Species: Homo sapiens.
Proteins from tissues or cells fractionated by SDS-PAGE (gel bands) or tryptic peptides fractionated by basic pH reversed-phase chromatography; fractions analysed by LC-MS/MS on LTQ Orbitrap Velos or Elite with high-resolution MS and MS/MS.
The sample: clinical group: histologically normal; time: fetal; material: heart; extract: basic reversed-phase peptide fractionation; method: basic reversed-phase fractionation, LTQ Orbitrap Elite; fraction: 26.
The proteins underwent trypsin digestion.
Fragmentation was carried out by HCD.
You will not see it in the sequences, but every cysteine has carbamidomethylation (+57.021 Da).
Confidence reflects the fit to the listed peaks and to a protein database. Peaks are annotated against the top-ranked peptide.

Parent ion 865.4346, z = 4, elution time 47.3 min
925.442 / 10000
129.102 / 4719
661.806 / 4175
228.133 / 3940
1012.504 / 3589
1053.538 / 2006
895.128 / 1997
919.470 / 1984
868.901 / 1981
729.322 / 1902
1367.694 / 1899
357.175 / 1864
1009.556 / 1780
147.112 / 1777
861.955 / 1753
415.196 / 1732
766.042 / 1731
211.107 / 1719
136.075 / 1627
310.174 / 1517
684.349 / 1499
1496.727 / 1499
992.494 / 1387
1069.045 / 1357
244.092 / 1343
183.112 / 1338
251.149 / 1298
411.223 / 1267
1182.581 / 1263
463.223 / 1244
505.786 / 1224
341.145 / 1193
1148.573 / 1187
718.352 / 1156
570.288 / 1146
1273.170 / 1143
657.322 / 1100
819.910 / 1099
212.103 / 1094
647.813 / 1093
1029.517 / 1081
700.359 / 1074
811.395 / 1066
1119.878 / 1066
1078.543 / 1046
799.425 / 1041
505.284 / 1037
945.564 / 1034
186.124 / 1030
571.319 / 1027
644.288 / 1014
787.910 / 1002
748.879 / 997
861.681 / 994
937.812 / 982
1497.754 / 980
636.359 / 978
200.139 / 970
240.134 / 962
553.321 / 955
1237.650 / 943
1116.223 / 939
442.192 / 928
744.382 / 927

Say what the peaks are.
m/z 925.442: y8
m/z 129.102: y1-H2O
m/z 661.806: b11²⁺
m/z 228.133: b2
m/z 1012.504: y17²⁺
m/z 1053.538: y9
m/z 919.470: y16²⁺
m/z 868.901: b14²⁺
m/z 729.322: y6
m/z 1367.694: y12
m/z 357.175: b3
m/z 147.112: y1
m/z 861.955: y15²⁺
m/z 415.196: internal LWD
m/z 211.107: b2-NH3
m/z 136.075: Y immonium
m/z 310.174: y2
m/z 684.349: y12²⁺
m/z 1496.727: y13
m/z 1069.045: y18²⁺
m/z 244.092: internal NE
m/z 251.149: internal IH
m/z 411.223: y3
m/z 1182.581: y10
m/z 463.223: y8²⁺
m/z 718.352: b12²⁺
m/z 1273.170: y22²⁺
m/z 811.395: b13²⁺
m/z 186.124: internal GK
m/z 748.879: y13²⁺
m/z 937.812: y24³⁺
m/z 200.139: a2
m/z 1237.650: y21²⁺

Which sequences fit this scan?
LNEQYEHASIHLWDLLEGKEKPVCGTTYK, probability 99%

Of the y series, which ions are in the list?
y1, y2, y3, y6, y8, y9, y10, y12, y13, y15, y16, y17, y18, y21, y22 and y24.